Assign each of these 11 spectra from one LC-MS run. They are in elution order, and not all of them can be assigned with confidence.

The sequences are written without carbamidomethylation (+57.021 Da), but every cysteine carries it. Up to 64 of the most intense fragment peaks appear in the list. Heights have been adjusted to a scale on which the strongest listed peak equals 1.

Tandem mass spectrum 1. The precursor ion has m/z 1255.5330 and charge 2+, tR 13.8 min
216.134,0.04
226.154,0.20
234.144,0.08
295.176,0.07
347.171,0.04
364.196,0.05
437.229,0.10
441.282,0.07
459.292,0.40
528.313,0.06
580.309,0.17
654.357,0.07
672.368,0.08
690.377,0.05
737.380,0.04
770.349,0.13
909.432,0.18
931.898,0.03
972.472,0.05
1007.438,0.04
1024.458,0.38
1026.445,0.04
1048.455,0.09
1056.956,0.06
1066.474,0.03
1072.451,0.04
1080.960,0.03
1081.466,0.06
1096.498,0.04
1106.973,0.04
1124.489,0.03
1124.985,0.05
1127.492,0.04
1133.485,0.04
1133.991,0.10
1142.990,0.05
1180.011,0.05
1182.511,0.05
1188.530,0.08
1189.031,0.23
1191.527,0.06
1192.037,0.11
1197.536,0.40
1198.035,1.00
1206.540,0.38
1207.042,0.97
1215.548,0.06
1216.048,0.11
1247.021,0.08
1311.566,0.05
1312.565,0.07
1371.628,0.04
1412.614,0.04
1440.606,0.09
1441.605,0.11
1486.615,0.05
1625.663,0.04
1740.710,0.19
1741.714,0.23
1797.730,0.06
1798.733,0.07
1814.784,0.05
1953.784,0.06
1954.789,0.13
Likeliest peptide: WLHSGRGDDASEEGQN(deam)GS(ph)SPKSK 90%
Monoisotopic mass: 2509.0507 Da | Protein: Alpha-adducin (Add1, Q9QYC0)
Annotated peaks: 234.144: y2 | 459.292: y4 | 770.349: y7 | 1486.615: y14 | 437.229: b3 | 737.380: b6 | 909.432: b8 | 1024.458: b9 | 1182.511: b11 | 1311.566: b12 | 1440.606: b13 | 1625.663: b15 | 1740.710: b16 | 1797.730: b17 | 216.134: y2-H2O | 441.282: y4-H2O | 528.313: y5-H2O | 672.368: y7-H3PO4 | 972.472: y10-H3PO4 | 1056.956: y21-H3PO4++ | 1007.438: b9-NH3 | 1953.784: b19-H3PO4 | 1133.485: b22-H3PO4++ | 1412.614: a13 | 1206.540: p-H3PO4++ | 1247.021: p-NH3++ | 1133.991: b22-H3PO4++ M+1 | 1207.042: p-H3PO4++ M+1 | 1312.565: b12 M+1 | 1441.605: b13 M+1 | 1741.714: b16 M+1 | 1798.733: b17 M+1 | 1954.789: b19-H3PO4 M+1

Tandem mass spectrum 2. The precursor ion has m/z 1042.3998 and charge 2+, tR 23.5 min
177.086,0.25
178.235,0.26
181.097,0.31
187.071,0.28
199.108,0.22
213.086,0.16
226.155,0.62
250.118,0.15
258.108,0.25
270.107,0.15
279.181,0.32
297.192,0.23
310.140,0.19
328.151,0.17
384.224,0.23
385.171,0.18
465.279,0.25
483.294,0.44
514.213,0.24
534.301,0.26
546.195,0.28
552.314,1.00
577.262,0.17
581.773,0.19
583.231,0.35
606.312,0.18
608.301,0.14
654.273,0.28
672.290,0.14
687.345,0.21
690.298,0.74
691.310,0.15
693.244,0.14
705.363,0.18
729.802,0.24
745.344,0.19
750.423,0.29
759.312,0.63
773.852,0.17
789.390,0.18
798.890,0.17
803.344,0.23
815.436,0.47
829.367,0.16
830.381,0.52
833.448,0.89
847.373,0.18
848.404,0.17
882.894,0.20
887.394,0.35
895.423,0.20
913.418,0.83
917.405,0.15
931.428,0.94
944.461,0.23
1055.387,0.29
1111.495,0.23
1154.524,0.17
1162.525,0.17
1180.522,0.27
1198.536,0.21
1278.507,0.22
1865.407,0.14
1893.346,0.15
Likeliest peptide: KPASVS(ph)PTT(ph)PTS(ph)PTEGEAS 85%; else KPASVS(ph)PT(ph)TPTS(ph)PTEGEAS 5%
Positional isomers that this scan does not fully resolve.
Monoisotopic mass: 2082.7837 Da | Protein: Cytoplasmic dynein 1 light intermediate chain 1 (Dync1li1, Q8R1Q8)
Annotated peaks (first sequence): 177.086: y2 | 690.298: y7 | 1055.387: y10 | 226.155: b2 | 297.192: b3 | 384.224: b4 | 483.294: b5 | 848.404: b8 | 672.290: y7-H2O | 759.312: y8-H3PO4 | 279.181: b3-H2O | 465.279: b5-H2O | 552.314: b6-H3PO4 | 750.423: b8-H3PO4 | 830.381: b8-H2O | 931.428: b9-H3PO4 | 258.108: int. GEA | 310.140: int. PTE-H2O | 328.151: int. PTE | 385.171: int. PTEG | 514.213: int. PTEGE | 693.244: int. PTS(ph)PTE

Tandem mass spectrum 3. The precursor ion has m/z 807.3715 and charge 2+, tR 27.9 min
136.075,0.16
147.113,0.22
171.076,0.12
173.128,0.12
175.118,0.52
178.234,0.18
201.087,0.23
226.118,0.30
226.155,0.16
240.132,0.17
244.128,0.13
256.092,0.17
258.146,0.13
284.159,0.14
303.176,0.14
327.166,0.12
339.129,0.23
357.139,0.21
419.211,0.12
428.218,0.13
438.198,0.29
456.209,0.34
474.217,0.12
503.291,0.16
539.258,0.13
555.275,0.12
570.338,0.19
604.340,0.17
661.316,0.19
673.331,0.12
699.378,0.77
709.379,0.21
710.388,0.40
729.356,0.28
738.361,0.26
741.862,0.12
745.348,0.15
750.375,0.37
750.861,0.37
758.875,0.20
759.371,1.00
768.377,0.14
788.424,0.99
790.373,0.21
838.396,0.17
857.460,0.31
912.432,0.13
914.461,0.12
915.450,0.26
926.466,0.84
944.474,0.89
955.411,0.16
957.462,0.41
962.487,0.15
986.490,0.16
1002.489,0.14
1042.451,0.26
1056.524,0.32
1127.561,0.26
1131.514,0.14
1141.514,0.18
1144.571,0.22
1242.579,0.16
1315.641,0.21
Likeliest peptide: VNGTTVSS(ph)PSTSLQR 85%
Monoisotopic mass: 1612.7458 Da | Protein: Dystrophin (Dmd, P11531)
Annotated peaks: 175.118: y1 | 303.176: y2 | 503.291: y4 | 604.340: y5 | 788.424: y7 | 955.411: y8 | 1042.451: y9 | 1141.514: y10 | 1242.579: y11 | 944.474: y9-H3PO4 | 1144.571: y11-H3PO4 | 456.209: b5-NH3 | 555.275: b6-NH3 | 912.432: b10-H3PO4

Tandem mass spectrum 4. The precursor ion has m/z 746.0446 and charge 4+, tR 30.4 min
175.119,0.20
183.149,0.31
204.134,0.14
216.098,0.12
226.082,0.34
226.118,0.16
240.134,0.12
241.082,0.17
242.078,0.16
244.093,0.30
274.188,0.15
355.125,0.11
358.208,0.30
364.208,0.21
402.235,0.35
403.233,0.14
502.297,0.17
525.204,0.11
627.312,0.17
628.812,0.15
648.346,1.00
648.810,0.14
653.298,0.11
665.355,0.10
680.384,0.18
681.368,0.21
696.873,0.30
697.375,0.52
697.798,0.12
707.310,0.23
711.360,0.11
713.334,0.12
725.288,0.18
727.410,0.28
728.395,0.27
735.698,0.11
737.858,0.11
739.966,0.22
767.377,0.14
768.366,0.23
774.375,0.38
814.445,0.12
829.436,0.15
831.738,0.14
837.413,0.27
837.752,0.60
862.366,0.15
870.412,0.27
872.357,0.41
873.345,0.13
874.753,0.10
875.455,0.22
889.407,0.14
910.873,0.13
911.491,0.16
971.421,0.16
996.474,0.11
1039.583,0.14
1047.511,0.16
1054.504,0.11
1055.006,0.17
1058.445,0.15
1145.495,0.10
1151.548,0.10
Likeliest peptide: no confident match

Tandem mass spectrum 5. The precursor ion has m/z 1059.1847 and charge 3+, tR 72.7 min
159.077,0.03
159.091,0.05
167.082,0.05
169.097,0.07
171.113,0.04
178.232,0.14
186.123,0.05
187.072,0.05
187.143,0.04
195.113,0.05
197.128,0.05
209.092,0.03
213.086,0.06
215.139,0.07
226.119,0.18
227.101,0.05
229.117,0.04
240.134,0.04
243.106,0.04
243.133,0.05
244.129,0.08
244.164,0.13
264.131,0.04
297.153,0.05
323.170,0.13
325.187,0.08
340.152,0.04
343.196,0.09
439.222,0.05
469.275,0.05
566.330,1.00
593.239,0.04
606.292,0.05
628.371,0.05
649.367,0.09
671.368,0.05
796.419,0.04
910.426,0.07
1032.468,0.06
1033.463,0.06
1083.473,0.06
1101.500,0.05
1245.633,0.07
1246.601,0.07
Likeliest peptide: DKVATLAEGKEWSLESSPAQNWT(ph)PPQPK selected as M+1 60%; else DKVATLAEGKEWSLESS(ph)PAQNWTPPQPK selected as M+1 20%
Positional isomers that this scan does not fully resolve.
Annotated peaks (first sequence): 244.164: y2 | 469.275: y4 | 566.330: y5 | 244.129: b2 | 343.196: b3 | 628.371: b6 | 649.367: y6-H3PO4 | 1245.633: y11-H3PO4 | 226.119: b2-H2O | 227.101: b2-NH3 | 325.187: b3-H2O | 159.077: int. EG-CO | 169.097: int. PA | 171.113: int. VA | 186.123: int. GK | 187.072: int. EG | 187.143: int. TL-CO | 195.113: int. PP | 197.128: int. TL-H2O | 215.139: int. TL | 243.133: int. LE | 297.153: int. PAQ | 323.170: int. PPQ | 159.091: immonium W

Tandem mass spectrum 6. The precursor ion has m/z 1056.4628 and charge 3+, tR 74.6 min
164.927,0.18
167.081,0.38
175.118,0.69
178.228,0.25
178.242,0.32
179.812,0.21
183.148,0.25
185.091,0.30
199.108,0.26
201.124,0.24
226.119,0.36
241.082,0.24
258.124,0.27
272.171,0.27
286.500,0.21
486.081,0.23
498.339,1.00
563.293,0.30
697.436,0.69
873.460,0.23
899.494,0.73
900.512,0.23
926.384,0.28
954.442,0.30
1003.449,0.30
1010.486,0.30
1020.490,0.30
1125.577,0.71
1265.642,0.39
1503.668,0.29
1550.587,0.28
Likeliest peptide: WALSTEDANASDPSAEGTAS(ph)PESDAQPLIR selected as M+1 60%
Annotated peaks: 175.118: y1 | 498.339: y4 | 697.436: y6 | 899.494: y8 | 1125.577: y10 | 563.293: y10++ | 258.124: b2 | 1265.642: y12-H3PO4 | 1503.668: y14-H2O | 167.081: int. PS-H2O | 185.091: int. PS | 201.124: int. LS | 226.119: int. QP

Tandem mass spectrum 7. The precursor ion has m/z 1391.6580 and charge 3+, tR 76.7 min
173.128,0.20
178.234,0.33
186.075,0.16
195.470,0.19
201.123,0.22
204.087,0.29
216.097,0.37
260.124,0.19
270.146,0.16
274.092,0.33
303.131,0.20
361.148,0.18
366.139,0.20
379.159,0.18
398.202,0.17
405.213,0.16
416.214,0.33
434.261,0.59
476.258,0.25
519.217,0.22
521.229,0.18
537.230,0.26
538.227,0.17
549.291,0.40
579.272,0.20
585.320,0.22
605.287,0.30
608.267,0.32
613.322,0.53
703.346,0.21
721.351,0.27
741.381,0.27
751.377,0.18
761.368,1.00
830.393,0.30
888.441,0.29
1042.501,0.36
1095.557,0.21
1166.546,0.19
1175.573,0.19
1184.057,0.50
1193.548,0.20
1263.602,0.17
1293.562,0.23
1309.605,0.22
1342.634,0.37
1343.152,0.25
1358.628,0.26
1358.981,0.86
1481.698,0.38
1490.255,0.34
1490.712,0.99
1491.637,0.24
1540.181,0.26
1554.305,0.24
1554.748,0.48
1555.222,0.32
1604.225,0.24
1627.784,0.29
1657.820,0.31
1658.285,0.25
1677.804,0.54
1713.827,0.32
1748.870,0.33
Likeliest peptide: LSSQYAAVFGAPGHALHPGEPALGEVEERCLS(ph)PDDSTVK selected as M+1 90%
Monoisotopic mass: 4170.9358 Da | Protein: Microtubule-associated protein 1A (Map1a, Q9QYR6)
Annotated peaks: 434.261: y4 | 549.291: y5 | 761.368: y7 | 521.229: y9++ | 201.123: b2 | 416.214: b4 | 579.272: b5 | 721.351: b7 | 1095.557: b11 | 830.393: y8-H3PO4 | 1042.501: y19-H3PO4++ | 1184.057: y22-H3PO4++ | 1627.784: y31-H3PO4++ | 270.146: b3-H2O | 398.202: b4-H2O | 703.346: b7-H2O | 1175.573: b12-NH3 | 173.128: a2 | 303.131: int. SSQ | 361.148: int. SQY-H2O | 379.159: int. SQY | 405.213: int. YAAV | 476.258: int. PGHAL | 613.322: int. PGHALH

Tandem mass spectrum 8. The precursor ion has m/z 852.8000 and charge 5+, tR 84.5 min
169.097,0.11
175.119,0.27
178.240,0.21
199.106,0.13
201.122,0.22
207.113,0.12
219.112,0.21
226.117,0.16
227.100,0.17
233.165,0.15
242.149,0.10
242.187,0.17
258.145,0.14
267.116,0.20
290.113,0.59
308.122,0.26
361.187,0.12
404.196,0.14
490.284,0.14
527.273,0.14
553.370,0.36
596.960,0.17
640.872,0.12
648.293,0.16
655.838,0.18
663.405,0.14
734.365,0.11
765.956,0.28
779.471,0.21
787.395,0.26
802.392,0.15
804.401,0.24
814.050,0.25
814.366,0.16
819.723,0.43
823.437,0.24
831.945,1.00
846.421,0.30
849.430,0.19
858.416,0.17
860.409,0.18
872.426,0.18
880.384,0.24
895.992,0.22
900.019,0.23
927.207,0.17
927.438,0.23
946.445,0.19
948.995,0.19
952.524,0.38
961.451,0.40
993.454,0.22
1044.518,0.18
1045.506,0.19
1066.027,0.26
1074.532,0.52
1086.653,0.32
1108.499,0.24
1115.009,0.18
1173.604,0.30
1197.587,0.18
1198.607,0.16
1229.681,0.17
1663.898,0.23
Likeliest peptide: GSYMEVEDNRS(ph)QVET(ph)EDLILKPGVVHVIDIDRGEEK selected as M+1 55%; else GS(ph)YMEVEDNRS(ph)QVETEDLILKPGVVHVIDIDRGEEK selected as M+1 15%; else GS(ph)YMEVEDNRSQVET(ph)EDLILKPGVVHVIDIDRGEEK selected as M+1 10%
Positional isomers that this scan does not fully resolve.
Protein: Aquaporin-4 (Aqp4, P55088)
Annotated peaks (first sequence): 846.421: y7 | 961.451: y8 | 1074.532: y9 | 1173.604: y10 | 655.838: y11++ | 831.945: y15++ | 895.992: y16++ | 952.524: y17++ | 308.122: b3 | 258.145: y2-H2O | 823.437: y15-NH3++ | 290.113: b3-H2O

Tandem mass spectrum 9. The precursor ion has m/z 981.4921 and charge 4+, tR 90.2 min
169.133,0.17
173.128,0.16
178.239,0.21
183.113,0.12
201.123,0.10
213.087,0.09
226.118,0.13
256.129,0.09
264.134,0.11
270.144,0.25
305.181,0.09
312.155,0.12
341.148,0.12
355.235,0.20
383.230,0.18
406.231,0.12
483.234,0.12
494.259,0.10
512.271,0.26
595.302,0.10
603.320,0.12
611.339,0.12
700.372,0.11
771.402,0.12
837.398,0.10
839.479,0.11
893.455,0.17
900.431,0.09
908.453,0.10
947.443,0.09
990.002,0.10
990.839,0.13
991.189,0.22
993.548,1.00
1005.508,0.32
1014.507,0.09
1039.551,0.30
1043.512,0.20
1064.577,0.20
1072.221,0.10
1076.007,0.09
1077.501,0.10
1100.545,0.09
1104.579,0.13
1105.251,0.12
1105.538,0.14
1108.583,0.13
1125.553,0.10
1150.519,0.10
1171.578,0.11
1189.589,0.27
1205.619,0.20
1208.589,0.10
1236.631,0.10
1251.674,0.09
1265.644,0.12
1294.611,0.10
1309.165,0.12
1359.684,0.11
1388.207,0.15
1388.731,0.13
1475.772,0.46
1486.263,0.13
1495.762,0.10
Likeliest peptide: SLS(ph)LEVGGEPVGTSGSGIHPPSLAHPGAWAPGPPPYLPR selected as M+1 55%; else S(ph)LSLEVGGEPVGTSGSGIHPPSLAHPGAWAPGPPPYLPR selected as M+1 10%; else SLSLEVGGEPVGTS(ph)GSGIHPPSLAHPGAWAPGPPPYLPR selected as M+1 10%; else SLSLEVGGEPVGT(ph)SGSGIHPPSLAHPGAWAPGPPPYLPR selected as M+1 5%
Positional isomers that this scan does not fully resolve.
Protein: Rho GTPase-activating protein 33 (Arhgap33, Q80YF9)
Annotated peaks (first sequence): 839.479: y7 | 993.548: y9 | 1064.577: y10 | 1475.772: y14 | 1039.551: y20++ | 1236.631: y24++ | 990.839: y30+++ | 201.123: b2 | 1125.553: b35+++ | 183.113: b2-H2O | 270.144: b3-H3PO4 | 383.230: b4-H3PO4 | 512.271: b5-H3PO4 | 611.339: b6-H3PO4 | 1014.507: b22-H3PO4++ | 173.128: a2 | 226.118: int. PGA | 483.234: int. PGAWA | 603.320: int. PPSLAH

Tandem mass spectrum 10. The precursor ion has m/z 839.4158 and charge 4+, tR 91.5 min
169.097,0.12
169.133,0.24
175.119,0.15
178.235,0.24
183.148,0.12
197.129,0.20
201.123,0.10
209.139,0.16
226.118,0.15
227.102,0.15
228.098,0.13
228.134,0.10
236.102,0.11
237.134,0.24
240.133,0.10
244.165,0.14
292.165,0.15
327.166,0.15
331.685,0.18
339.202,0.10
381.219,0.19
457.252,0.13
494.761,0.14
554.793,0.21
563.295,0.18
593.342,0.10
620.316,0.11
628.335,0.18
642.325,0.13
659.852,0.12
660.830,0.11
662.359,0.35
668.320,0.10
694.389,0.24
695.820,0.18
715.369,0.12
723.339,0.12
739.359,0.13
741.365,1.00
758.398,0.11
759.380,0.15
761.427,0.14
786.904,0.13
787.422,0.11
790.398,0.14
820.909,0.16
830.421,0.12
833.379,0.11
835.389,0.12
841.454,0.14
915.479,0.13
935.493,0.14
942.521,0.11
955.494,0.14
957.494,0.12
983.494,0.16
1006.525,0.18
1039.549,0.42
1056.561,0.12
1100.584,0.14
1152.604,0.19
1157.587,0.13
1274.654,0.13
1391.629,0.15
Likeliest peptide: HVPASAVVSSAMNSAPVLGTSPSS(ph)PTFTFALSR selected as M+1 80%
Annotated peaks: 175.119: y1 | 593.342: y5 | 694.389: y6 | 841.454: y7 | 1039.549: y9 | 695.820: y12++ | 237.134: b2 | 563.295: b6 | 662.359: b7 | 331.685: b7++ | 761.427: b8 | 381.219: b8++ | 935.493: b10 | 1006.525: b11 | 554.793: y10-H3PO4++ | 494.761: b11-H2O++ | 660.830: b14-H2O++ | 1157.587: b25-H3PO4++ | 209.139: a2 | 327.166: int. PASA

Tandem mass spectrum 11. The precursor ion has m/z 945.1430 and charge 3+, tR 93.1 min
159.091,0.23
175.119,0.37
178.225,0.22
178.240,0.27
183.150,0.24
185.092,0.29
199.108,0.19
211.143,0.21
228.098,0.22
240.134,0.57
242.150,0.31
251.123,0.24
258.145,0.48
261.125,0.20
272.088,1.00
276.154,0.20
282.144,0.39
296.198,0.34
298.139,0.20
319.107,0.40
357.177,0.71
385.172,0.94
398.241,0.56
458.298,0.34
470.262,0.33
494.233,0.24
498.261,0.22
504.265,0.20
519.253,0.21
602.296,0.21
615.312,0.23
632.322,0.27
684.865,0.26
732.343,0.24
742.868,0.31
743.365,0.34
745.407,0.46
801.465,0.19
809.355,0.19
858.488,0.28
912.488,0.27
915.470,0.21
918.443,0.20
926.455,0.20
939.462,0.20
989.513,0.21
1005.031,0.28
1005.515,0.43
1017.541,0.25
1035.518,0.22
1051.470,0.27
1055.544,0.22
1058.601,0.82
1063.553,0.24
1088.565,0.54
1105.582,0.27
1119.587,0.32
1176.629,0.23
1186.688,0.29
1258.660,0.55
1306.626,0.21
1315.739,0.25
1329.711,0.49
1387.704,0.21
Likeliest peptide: S(ph)DSLILDHQWELEKLSLLQEVEK selected as M+1 60%; else SDS(ph)LILDHQWELEKLSLLQEVEK selected as M+1 30%; else S(ph)DSLILDHQ(deam)WELEKLSLLQEVEK 5%
Protein: Kinesin-like protein KIF1A (Kif1a, P33173)
Annotated peaks (first sequence): 276.154: y2 | 504.265: y4 | 632.322: y5 | 745.407: y6 | 858.488: y7 | 1058.601: y9 | 1186.688: y10 | 1315.739: y11 | 1005.031: y16++ | 258.145: y2-H2O | 272.088: b3-H3PO4 | 385.172: b4-H3PO4 | 357.177: int. QEV | 470.262: int. LQEV | 494.233: int. LDHQ | 159.091: immonium W

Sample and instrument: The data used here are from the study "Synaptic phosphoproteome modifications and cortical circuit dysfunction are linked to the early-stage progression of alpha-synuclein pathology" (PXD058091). The sample originates from Mus musculus. Mice were injected in the cortex or striatum with mouse alpha-synuclein preformed fibrils (PFFs) or monomeric alpha-synuclein as control to model early synucleinopathy. Phosphoproteomics of sensorimotor cortex homogenates 3 months post-injection compares PFF- versus monomer-injected animals for each injection site. Recorded for this sample: strain: C57; material: sensorimotor cortex homogenate; treatment: alpha-synuclein preformed fibrils; time: 3 months post-injection; extract: phosphopeptide enrichment (PolyMAC). The proteins underwent trypsin digestion. For these measurements the instrument was Orbitrap Fusion Lumos and fragmentation was done by HCD.